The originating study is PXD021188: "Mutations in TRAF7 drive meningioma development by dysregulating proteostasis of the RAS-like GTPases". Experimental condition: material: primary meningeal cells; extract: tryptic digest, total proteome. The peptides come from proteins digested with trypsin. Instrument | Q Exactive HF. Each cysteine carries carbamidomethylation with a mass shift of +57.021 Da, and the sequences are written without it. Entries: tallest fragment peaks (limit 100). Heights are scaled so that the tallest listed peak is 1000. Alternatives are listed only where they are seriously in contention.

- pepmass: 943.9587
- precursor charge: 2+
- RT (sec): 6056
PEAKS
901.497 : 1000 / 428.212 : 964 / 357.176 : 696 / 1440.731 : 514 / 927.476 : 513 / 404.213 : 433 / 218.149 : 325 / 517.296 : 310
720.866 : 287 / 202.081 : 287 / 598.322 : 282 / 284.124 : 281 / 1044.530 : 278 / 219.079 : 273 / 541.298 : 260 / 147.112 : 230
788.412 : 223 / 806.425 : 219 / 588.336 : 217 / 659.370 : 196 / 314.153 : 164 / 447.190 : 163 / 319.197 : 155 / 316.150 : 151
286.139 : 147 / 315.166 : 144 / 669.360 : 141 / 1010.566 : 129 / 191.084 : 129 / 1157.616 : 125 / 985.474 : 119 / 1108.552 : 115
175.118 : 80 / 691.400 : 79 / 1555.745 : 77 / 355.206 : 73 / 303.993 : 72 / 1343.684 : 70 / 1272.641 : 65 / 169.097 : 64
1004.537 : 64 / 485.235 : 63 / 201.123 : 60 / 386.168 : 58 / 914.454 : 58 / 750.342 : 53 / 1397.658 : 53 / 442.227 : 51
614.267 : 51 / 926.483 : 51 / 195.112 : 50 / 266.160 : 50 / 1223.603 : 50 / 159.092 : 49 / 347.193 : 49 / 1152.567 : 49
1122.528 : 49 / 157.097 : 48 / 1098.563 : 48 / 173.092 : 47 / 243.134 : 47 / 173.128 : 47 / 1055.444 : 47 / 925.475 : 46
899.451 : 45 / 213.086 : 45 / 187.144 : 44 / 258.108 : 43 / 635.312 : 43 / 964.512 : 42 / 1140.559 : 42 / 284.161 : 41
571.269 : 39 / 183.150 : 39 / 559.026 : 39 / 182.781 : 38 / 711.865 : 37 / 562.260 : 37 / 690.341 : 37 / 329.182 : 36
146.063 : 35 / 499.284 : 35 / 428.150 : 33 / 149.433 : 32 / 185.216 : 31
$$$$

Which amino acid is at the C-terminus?
Lysine [K].

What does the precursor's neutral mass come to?
1885.903 Da, found by subtracting 1.00728 from the m/z and multiplying the difference by 2.

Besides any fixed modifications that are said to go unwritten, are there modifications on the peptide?
None.

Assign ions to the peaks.
y1 +K 147.11
y2 +A 218.15
y3 +T 319.20
y7 691.40
y8 +D 806.43
y10 +TH 1044.53
y11 +L 1157.62
y12 +D 1272.64
y13 +A 1343.68
y14 +P 1440.73
y14(2+) 720.87
y15 +D 1555.75
b2 +MS 219.08
b4 +LD 447.19
y2-17 201.12
y8-18 788.41
y9-18 925.48
y14-18(2+) 711.87
b3-18 314.15
a2 191.08
int. DPA 284.12
int. SLD 316.15
int. PADLTH 635.31
y9-18 13C 926.48

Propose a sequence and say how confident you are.
MSLDPADLTHDTTGLTAK, high

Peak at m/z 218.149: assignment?
m/z 218.149 is assigned as y2, that is, the last 2 residues (AK), charge 1+.